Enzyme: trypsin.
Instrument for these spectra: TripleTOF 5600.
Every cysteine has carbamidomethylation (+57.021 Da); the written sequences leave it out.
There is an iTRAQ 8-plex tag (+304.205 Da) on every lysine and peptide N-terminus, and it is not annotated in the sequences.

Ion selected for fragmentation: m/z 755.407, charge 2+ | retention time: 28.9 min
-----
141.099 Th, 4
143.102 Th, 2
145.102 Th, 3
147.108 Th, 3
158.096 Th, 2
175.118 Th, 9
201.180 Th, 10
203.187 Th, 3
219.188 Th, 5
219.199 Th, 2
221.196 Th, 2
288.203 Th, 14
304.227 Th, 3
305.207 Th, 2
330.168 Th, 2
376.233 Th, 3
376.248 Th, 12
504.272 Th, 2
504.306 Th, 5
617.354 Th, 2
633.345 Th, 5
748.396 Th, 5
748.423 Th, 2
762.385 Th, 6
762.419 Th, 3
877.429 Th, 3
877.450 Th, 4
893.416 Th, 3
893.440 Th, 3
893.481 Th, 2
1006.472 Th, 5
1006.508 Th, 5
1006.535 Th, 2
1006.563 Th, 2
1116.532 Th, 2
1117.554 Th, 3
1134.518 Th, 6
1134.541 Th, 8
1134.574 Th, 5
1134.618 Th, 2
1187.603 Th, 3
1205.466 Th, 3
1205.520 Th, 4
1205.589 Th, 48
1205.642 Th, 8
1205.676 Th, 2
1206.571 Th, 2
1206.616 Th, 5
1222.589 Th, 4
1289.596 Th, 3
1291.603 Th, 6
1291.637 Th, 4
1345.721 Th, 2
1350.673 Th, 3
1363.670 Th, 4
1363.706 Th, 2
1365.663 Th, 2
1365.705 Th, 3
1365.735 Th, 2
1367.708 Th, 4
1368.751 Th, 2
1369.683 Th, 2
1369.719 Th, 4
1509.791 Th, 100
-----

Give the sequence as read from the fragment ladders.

The precursor m/z of 755.407 at charge 2+ translates to a neutral mass of 1508.799 Da.

Stepping through the y ions from the C-terminus, beginning from water plus a proton (19.018):
y1 175.118: +156.100 = R
y2 288.203: +113.085 = L/I
y4 504.272: +216.069 = possibly D + T, or E + S
y5 617.354: +113.082 = L/I
y6 748.396: +131.042 = M
y7 877.450: +129.054 = E
y9 1134.541: +257.091 = possibly C(+57.02) + P, or E + Q
The last y ion falls 375.27 short of MH+, which corresponds to A with the terminal +304.21

With a proton (1.007) as the starting point, the b ladder from the N-terminus reads:
b1 376.248: +375.241 = A with the terminal +304.21
b2 504.306: +128.058 = Q
b3 633.345: +129.039 = E
b4 762.385: +129.040 = E
b5 893.440: +131.055 = M
b6 1006.508: +113.068 = L/I
b8 1222.589: +216.081 = possibly D + T, or E + S
What is left from the last b ion to MH+ less water: 269.21 = an open gap

These steps get as far as AQEEML(216.081 Da)LR, leaving the gaps open. I and L are not distinguished.

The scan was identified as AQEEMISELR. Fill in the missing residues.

216.081: SE, 216.075 by calculation
Its calculated mass is 1508.781 Da, and the precursor gives 1508.799.

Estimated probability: 0.90
Fragment assignments: 175.118 (y1), 288.203 (y2), 504.272 (y4), 617.354 (y5), 748.396 (y6), 877.450 (y7), 1006.472 (y8), 1134.541 (y9), 376.248 (b1), 504.306 (b2), 633.345 (b3), 762.385 (b4), 893.440 (b5), 1006.508 (b6), 1222.589 (b8), 1116.532 (y9-H2O), 1205.589 (b8-NH3)